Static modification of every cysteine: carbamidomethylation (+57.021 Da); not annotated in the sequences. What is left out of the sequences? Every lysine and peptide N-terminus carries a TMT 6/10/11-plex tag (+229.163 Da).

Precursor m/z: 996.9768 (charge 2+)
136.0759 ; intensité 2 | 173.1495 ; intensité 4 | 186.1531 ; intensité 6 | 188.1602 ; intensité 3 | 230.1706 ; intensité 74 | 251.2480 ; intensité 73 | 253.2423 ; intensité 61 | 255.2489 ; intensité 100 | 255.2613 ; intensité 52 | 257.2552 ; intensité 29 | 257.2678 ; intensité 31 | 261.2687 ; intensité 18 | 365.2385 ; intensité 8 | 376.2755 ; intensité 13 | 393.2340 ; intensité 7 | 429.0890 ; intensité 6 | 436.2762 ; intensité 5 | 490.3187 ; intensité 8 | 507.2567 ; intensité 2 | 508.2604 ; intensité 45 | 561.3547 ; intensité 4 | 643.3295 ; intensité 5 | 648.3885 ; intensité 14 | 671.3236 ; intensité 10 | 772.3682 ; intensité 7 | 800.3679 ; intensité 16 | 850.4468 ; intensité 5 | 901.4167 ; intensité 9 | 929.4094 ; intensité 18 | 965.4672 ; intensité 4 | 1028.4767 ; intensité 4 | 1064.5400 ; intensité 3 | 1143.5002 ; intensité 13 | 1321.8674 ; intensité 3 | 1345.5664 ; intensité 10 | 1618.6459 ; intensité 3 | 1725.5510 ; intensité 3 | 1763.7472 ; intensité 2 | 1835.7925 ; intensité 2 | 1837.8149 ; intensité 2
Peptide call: YDYEEVDSDSANK
Match probability: 99%
Alternative assignments: none close
Calculated mass: 1991.9366 Da; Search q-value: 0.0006; Protein's organism: Cyprinodon variegatus; Precursor neutral mass: 1991.939 Da; Order taken from the database: S8-D9
Ion assignments: 136.0759 imm(Y), 230.1706 whole tag, 365.2385 a1, 376.2755 y1, 393.2340 b1, 490.3187 y2, 508.2604 b2, 561.3547 y3, 643.3295 a3, 648.3885 y4, 671.3236 b3, 772.3682 a4, 800.3679 b4, 850.4468 y6, 901.4167 a5, 929.4094 b5, 965.4672 y7, 1028.4767 b6, 1064.5400 y8, 1143.5002 b7, 1345.5664 b9

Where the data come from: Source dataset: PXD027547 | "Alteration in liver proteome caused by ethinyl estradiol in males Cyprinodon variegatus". Biological source: Cyprinodon variegatus. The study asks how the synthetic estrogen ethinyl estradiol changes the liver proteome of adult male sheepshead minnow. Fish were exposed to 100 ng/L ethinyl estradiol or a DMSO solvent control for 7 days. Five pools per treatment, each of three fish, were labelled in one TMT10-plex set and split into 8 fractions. Recorded for this sample: run type: fraction series; material: liver; sex: male; TMT mix: 5 ethinyl estradiol 100 ng/L pools and 5 solvent control (DMSO) pools; time: 7 days exposure. Peptides were generated by digestion with trypsin. Spectra were acquired on LTQ Orbitrap Elite.